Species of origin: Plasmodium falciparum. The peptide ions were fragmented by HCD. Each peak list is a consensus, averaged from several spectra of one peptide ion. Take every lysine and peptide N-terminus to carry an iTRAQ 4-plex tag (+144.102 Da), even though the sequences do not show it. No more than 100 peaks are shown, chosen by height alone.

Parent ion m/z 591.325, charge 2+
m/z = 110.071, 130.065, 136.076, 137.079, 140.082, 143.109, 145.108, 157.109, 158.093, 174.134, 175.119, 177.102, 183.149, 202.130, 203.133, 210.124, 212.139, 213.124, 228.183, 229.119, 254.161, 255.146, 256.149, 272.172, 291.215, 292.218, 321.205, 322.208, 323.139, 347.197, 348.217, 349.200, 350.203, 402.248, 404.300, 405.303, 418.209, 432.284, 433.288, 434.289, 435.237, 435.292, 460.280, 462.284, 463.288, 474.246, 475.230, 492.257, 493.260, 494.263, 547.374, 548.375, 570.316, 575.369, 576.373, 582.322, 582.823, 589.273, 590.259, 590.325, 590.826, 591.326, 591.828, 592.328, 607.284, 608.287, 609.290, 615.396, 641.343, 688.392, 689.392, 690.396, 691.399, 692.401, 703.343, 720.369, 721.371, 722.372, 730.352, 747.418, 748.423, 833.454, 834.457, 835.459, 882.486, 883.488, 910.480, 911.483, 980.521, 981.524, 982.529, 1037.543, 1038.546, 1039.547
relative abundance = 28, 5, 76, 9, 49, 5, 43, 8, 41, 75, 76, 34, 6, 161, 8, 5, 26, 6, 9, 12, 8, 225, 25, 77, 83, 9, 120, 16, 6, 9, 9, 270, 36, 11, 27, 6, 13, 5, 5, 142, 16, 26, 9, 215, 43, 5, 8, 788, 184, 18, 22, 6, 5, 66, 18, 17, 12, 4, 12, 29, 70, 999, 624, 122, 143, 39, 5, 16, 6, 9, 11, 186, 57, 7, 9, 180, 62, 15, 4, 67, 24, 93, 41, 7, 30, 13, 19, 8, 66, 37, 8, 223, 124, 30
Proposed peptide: GFLIDGYPR 50%; alternatively GFILDGYPR 50%
Fragment annotation, assuming the first:
136.08,Y immonium
137.08,Y immonium 13C
145.11,intact tag
157.11,y1-H2O
158.09,y1-NH3
174.13,a1
175.12,y1
202.13,b1
203.13,b1 13C
229.12,int. ID
254.16,y2-H2O
255.15,y2-NH3
256.15,y2-NH3 13C
272.17,y2
321.21,a2
322.21,a2 13C
349.20,b2
350.20,b2 13C
418.21,y3-NH3
434.29,a3
435.24,y3
435.29,a3 13C
462.28,b3
463.29,b3 13C
474.25,y4-H2O
475.23,y4-NH3
492.26,y4
493.26,y4 13C
494.26,y4 13C2
547.37,a4
548.38,a4 13C
575.37,b4
576.37,b4 13C
582.32,precursor-H2O++
582.82,precursor-H2O++ 13C
589.27,y5-H2O
591.33,precursor++
591.83,precursor++ 13C
592.33,precursor++ 13C2
607.28,y5
608.29,y5 13C
609.29,y5 13C2
690.40,b5
691.40,b5 13C
692.40,b5 13C2
703.34,y6-NH3
720.37,y6
721.37,y6 13C
722.37,y6 13C2
747.42,b6
748.42,b6 13C
833.45,y7
834.46,y7 13C
835.46,y7 13C2
882.49,a7
883.49,a7 13C
910.48,b7
911.48,b7 13C
980.52,y8
981.52,y8 13C
982.53,y8 13C2